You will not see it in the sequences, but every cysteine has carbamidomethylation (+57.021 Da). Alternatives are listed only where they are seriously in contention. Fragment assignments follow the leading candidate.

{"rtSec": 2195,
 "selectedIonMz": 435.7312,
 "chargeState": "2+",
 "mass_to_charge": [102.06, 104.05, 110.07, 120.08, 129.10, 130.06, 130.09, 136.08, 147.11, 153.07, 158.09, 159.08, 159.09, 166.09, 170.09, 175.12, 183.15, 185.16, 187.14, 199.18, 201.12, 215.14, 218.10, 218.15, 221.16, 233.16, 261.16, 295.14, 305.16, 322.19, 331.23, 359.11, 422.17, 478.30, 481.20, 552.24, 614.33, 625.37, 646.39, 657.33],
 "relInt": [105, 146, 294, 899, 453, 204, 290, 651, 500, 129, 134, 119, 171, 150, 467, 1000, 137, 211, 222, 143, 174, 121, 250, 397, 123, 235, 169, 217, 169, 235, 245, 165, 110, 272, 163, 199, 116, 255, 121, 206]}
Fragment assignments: 147.11 is y1 +K, 218.15 is y2 +A, 331.23 is y3 +I, 478.30 is y4 +F, 625.37 is y5 +F, 129.10 is y1-H2O, 130.09 is y1-NH3, 201.12 is y2-NH3, 218.10 is a2, 104.05 is M immonium, 120.08 is F immonium
Proposed sequence: NMFFIAK
How sure: secure, 99%
Mods: none; Chemical formula: C42H63N9O9S; Share of listed intensity explained: 37%; Bond coverage: 5 of 6; Specificity: one end was not made by the enzyme

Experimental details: In terms of species, the sample is from Arabidopsis thaliana. Sample conditions: material: anthers; time: flower stage 12-15; genotype: QQS overexpression (35S:QQS-Flag); extract: anti-FLAG immunoprecipitation. Digestion protease: trypsin. Instrument and fragmentation method: LTQ, HCD.